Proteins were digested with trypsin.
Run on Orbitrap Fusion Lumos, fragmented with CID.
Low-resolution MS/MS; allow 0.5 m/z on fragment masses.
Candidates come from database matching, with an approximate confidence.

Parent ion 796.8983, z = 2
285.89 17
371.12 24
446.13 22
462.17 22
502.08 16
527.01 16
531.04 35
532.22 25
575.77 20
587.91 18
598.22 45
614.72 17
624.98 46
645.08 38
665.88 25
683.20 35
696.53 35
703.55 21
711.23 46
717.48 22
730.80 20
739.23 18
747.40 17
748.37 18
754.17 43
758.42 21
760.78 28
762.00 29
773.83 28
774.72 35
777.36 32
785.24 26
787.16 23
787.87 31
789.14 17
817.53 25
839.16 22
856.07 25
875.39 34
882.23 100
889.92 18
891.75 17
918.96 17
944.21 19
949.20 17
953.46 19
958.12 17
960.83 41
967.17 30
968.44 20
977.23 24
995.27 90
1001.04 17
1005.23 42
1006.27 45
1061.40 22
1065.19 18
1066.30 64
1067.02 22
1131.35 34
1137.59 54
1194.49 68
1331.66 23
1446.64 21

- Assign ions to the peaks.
  462.17 [y4], 624.98 [y5], 754.17 [y6], 882.23 [y7], 995.27 [y8], 1066.30 [y9], 1137.59 [y10], 1194.49 [y11], 285.89 [b3], 527.01 [b6], 598.22 [b7], 711.23 [b8], 839.16 [b9], 968.44 [b10], 1131.35 [b11], 1331.66 [b13], 977.23 [y8-H2O], 371.12 [a4], 787.87 [prec-H2O^2]

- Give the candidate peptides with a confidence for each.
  {"IGDIGAAIQEYAESR": 0.99}

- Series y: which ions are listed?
  y4, y5, y6, y7, y8, y9, y10 and y11.

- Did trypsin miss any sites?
  The peptide contains none.